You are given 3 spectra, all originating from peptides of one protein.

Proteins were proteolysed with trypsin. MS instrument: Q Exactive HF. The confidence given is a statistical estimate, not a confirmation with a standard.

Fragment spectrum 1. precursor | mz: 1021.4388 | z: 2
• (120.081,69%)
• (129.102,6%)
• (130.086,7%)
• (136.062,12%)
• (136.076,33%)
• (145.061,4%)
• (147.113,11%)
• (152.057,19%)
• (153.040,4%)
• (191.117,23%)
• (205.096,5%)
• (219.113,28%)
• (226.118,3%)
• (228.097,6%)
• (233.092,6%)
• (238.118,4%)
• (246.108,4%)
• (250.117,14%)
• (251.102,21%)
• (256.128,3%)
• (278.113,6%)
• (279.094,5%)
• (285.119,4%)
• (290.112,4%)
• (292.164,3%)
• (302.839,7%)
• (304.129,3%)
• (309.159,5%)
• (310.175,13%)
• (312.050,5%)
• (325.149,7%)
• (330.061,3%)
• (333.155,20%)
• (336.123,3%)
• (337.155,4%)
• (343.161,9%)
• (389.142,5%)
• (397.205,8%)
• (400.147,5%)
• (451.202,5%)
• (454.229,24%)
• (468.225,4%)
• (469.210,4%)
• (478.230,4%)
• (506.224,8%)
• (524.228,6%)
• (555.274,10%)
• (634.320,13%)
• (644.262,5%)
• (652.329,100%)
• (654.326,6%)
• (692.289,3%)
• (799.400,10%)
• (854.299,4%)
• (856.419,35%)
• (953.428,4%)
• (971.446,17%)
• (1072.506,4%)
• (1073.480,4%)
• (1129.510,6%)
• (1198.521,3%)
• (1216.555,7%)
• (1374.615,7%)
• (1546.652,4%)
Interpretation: FANYGDGTSGTN(+0.98)GFPTGSYK
Confidence: 0.99
Marked peaks: 120.081: imm(F), 129.102: y1-H2O, 130.086: y1-NH3, 136.076: imm(Y), 145.061: int. SG, 147.113: y1, 191.117: a2, 205.096: int. GF, 219.113: b2, 228.097: int. GTS-H2O, 233.092: int. SY-H2O, 238.118: int. PTG-H2O, 246.108: int. GTS, 250.117: int. NY-CO, 251.102: int. SY, 256.128: int. PTG, 278.113: int. NY, 292.164: y2-H2O, 310.175: y2, 333.155: b3, 343.161: int. PTGS, 397.205: y3, 454.229: y4, 506.224: int. PTGSY, 555.274: y5, 634.320: y6-H2O, 652.329: y6, 799.400: y7, 856.419: y8, 953.428: y9-H2O, 971.446: y9, 1129.510: y11, 1216.555: y12, 1374.615: y14, 1546.652: y16

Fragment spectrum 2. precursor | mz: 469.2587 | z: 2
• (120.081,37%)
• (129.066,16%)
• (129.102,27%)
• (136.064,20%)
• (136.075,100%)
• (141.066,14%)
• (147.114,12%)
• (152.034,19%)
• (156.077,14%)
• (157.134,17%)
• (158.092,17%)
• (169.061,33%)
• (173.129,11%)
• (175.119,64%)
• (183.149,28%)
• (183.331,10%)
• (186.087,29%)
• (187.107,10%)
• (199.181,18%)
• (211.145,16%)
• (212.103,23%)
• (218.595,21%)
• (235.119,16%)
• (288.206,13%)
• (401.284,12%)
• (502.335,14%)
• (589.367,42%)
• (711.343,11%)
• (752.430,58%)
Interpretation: GQYSTLLR
Confidence: 0.99
Marked peaks: 136.075: imm(Y), 158.092: a2, 169.061: b2-NH3, 175.119: y1, 186.087: b2, 288.206: y2, 401.284: y3, 502.335: y4, 589.367: y5, 752.430: y6

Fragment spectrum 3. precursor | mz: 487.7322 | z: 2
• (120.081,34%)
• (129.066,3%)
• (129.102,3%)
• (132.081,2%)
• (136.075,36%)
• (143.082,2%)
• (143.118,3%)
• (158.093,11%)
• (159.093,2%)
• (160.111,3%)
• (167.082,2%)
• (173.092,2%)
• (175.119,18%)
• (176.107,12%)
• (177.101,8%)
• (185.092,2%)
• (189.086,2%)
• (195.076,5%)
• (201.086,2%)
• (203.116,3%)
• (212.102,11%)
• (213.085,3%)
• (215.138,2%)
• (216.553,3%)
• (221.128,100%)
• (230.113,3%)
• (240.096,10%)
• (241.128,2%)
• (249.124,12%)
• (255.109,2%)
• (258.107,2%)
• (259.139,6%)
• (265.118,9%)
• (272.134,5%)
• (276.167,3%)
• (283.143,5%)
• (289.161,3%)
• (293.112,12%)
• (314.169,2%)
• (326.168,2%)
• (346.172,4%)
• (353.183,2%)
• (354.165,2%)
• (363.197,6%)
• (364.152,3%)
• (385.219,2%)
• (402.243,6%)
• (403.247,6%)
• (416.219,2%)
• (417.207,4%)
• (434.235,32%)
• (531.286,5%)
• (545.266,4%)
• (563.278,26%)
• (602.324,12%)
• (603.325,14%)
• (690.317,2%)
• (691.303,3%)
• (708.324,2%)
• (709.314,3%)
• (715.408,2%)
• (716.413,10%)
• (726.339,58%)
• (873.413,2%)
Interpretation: TFYEASTR
Confidence: 0.99
Marked peaks: 120.081: imm(F), 136.075: imm(Y), 158.093: y1-NH3, 173.092: int. EA-CO, 175.119: y1, 189.086: int. ST, 201.086: int. EA, 221.128: a2, 249.124: b2, 259.139: y2-NH3, 265.118: int. YE-CO, 276.167: y2, 293.112: int. YE, 346.172: y3-NH3, 363.197: y3, 364.152: int. YEA, 416.219: y4-H2O, 417.207: y4-NH3, 434.235: y4, 545.266: y5-H2O, 563.278: y5, 708.324: y6-H2O, 709.314: y6-NH3, 726.339: y6, 873.413: y7

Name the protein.
Uncharacterized protein (PROFUN_12677, A0A2P6N725, Planoprotostelium fungivorum).

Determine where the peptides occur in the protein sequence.
TFYEASTR (151-158), FANYGDGTSGTNGFPTGSYK (203-222), GQYSTLLR (296-303).

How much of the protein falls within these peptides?
The peptides cover 36 of the 518 residues, i.e. 7%.